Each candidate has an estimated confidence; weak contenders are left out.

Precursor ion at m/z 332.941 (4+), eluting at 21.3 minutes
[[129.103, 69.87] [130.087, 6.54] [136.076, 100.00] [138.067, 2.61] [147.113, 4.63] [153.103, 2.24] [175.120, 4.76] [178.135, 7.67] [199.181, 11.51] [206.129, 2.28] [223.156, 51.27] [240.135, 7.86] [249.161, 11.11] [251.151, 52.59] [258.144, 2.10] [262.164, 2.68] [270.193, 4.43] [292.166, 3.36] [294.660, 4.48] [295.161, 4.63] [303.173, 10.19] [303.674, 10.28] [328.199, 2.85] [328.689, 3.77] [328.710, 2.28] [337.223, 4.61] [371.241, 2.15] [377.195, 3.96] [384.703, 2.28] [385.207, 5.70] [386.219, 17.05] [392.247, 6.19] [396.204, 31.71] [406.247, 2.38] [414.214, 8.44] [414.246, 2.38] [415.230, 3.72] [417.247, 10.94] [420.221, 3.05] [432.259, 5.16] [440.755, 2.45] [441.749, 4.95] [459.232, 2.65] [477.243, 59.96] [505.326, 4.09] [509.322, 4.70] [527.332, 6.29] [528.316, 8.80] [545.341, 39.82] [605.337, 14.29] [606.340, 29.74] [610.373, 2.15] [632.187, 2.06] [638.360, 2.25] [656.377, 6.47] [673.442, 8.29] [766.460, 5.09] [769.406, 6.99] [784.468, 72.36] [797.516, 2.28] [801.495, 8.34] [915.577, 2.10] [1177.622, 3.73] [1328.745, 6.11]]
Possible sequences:
1. HLYNQKLREK: confident, 99%
Mods: none; Calculated monoisotopic mass: 1327.7361 Da; Backbone bonds with an ion: 7 of 9; Source protein: Fructosamine-3-kinase (FN3K, Q9H479); Residues: 111-120; Order not shown by the fragments: H1-L2, R8-E9
Fragment matches: immonium Y at 136.076, y6-NH3 at 784.468, y1-H2O at 129.103, b2 at 251.151, a2 at 223.156, y4 at 545.341, b3-H2O at 396.204, a3 at 386.219, y4-NH3 at 528.316, b3 at 414.214, y6 at 801.495, y5 at 673.442, y1-NH3 at 130.087, y4-H2O at 527.332, y6-H2O(2+) at 392.247, precursor at 1328.745, y3 at 432.259, y1 at 147.113, y5(2+) at 337.223, internal LR at 270.193, precursor-NH3(4+) at 328.689, y3-NH3 at 415.230, y3-H2O at 414.246, y5-NH3(2+) at 328.710, y2-H2O at 258.144

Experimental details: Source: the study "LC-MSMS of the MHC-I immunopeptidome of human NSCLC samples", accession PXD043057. Species: Homo sapiens. Conditions of this sample: material: lung tumor tissue; clinical group: non-small cell lung carcinoma; extract: MHC class I immunoprecipitation (W6/32), eluted peptides. Take into account that no protease digestion was applied to these peptides. The spectra were recorded on orbitrap.